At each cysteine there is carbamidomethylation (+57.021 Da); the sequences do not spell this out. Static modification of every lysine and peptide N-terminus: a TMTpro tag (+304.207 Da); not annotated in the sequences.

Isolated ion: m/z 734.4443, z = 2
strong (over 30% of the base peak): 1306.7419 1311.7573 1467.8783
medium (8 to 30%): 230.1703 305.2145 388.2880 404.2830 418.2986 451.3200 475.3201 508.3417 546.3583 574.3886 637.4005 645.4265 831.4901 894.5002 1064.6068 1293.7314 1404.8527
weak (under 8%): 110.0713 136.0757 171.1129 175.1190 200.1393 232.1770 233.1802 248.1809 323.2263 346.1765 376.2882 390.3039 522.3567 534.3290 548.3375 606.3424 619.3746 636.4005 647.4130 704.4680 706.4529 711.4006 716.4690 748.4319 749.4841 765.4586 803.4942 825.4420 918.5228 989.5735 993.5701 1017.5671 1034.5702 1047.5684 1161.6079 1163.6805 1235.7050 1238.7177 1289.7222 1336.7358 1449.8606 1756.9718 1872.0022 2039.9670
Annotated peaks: 451.32 (y1 +K), 637.40 (y2 +W), 765.46 (y3 +Q), 894.50 (y4 +E), 993.57 (y5 +V), 1064.61 (y6 +A), 404.28 (b1 +V), 475.32 (b2 +A), 574.39 (b3 +V), 831.49 (b5 +EQ), 1017.57 (b6 +W), 748.43 (y3-NH3), 376.29 (a1), 989.57 (a6), 1467.88 (precursor), 305.21 (tag ion)
Possible peptides:
1) VAVEQWK, 99%
Modifications: only the fixed ones | Monoisotopic mass: 1466.8742 Da | Error: -0.1 ppm | Intensity explained: 40% | Species: Rattus norvegicus | Observed mass: 1466.874 Da | Order taken from the database: none
Probable second peptide in the scan: LQVASDENYKDPTNLQGK (4+, m/z 733.91): 508.34 (y2), 546.36 (b2), 636.40 (y3), 645.43 (b3), 749.48 (y4), 803.49 (b5), 918.52 (b6), 1047.57 (b7), 1161.61 (b8), 1756.97 (b10), 1872.00 (b11)

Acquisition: Species: Rattus norvegicus. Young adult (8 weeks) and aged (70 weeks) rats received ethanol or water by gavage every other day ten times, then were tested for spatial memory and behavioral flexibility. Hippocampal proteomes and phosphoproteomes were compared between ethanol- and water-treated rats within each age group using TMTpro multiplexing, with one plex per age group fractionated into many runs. Proteins were digested with trypsin. Run on Q Exactive HF.